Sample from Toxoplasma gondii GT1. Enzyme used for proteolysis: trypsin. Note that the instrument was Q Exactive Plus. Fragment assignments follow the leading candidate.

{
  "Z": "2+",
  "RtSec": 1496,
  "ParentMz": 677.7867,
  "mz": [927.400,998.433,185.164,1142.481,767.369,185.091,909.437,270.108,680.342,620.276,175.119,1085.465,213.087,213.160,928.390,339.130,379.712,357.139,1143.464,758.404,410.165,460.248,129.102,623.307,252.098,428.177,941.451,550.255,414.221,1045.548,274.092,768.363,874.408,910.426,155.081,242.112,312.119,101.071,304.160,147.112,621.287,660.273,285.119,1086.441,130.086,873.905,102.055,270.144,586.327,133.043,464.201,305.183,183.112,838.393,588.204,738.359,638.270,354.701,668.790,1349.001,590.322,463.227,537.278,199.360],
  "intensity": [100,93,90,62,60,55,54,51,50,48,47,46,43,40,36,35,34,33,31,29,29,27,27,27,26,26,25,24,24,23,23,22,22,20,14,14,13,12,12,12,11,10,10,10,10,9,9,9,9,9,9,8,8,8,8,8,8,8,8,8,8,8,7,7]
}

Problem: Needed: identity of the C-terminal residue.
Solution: R (arginine).

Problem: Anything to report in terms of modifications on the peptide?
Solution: Yes, it has carbamidomethylation on C6.

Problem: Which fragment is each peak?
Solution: 102.055 is imm E; 133.043 is imm C(cam); 155.081 is internal-PG; 175.119 is y1; 185.091 is a2; 213.087 is b2; 242.112 is a3; 252.098 is b3-H2O; 270.108 is b3; 304.160 is y2; 339.130 is b4-H2O; 357.139 is b4; 410.165 is b5-H2O; 428.177 is b5; 460.248 is y4; 464.201 is y8 2+; 588.204 is b6; 620.276 is y12 2+; 623.307 is y5; 668.790 is precursor-H2O 2+; 680.342 is y6; 767.369 is y7; 927.400 is y8; 998.433 is y9; 1085.465 is y10; 1142.481 is y11

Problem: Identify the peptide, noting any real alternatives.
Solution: DPGSAC[+57.0215]SGYGVER
Posterior probability: 0.99
Could also be: n/a

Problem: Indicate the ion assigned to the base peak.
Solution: That's y8 at m/z 927.400, in other words the last 8 residues (CSGYGVER), charge 1+.

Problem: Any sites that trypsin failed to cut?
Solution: There are none.

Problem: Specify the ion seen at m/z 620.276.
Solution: What appears at m/z 620.276 is y12 2+, namely the last 12 residues (PGSACSGYGVER), charge 2+.

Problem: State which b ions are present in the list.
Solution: b2, b3, b4, b5 and b6.